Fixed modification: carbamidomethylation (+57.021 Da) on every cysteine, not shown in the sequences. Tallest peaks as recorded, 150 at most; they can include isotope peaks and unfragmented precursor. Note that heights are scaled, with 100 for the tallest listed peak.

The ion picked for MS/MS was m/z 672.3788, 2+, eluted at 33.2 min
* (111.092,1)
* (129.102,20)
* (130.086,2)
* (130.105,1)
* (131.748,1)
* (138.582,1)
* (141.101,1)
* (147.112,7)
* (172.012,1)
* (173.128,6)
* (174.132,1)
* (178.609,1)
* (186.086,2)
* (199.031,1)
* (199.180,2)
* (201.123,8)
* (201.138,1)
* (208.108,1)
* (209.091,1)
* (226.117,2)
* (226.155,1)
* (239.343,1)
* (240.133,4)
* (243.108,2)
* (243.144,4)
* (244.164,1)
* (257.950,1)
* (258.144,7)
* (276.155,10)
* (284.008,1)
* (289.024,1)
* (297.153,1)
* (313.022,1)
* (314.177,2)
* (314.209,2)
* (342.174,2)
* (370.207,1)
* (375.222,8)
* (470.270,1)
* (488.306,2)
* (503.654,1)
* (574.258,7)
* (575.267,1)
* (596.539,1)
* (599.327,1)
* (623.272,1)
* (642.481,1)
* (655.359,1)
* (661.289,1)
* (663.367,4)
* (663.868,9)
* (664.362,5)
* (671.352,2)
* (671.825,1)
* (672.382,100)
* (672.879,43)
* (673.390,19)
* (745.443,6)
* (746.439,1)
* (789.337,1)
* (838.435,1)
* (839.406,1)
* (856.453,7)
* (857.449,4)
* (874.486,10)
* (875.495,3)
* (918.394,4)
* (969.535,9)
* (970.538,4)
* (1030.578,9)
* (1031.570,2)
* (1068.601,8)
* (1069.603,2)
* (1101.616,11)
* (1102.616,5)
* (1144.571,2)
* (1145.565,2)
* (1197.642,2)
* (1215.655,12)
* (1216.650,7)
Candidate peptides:
  KNAGVEGSLIVEK, confident
Mods: none
Calculated monoisotopic mass: 1342.7456 Da
Precursor mass error: -1.9 ppm
Intensity explained: 82%
Bond coverage: 9 of 12
Residues the ladder does not order: G4-V5, G7-L9
Annotated peaks: y(1)-H2O = 129.102, y(1)-NH3 = 130.086, y(1)-H2O isotope = 130.105, y(1) = 147.112, SL-CO internal = 173.128, SL-CO internal isotope = 174.132, NA internal = 186.086, SL internal = 201.123, b(2)-NH3 = 226.117, NAG internal = 243.108, b(2) = 243.144, y(2)-H2O = 258.144, y(2) = 276.155, b(3)-NH3 = 297.153, b(3) = 314.177, SLI internal = 314.209, NAGV internal = 342.174, y(3) = 375.222, b(5) = 470.270, y(4) = 488.306, b(12)^2 = 599.327, precursor-H2O^2 = 663.367, precursor-NH3^2 = 663.868, precursor^2 = 672.382, precursor^2 isotope = 672.879, y(7) = 745.443, b(9)-H2O = 838.435, b(9) = 856.453, b(9) isotope = 857.449, y(8) = 874.486, y(8) isotope = 875.495, b(10) = 969.535, b(10) isotope = 970.538, y(10) = 1030.578, b(11) = 1068.601, b(11) isotope = 1069.603, y(11) = 1101.616, y(11) isotope = 1102.616, b(12) = 1197.642, y(12) = 1215.655, y(12) isotope = 1216.650

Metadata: This sample is of Homo sapiens origin. The peptide ions were fragmented by HCD.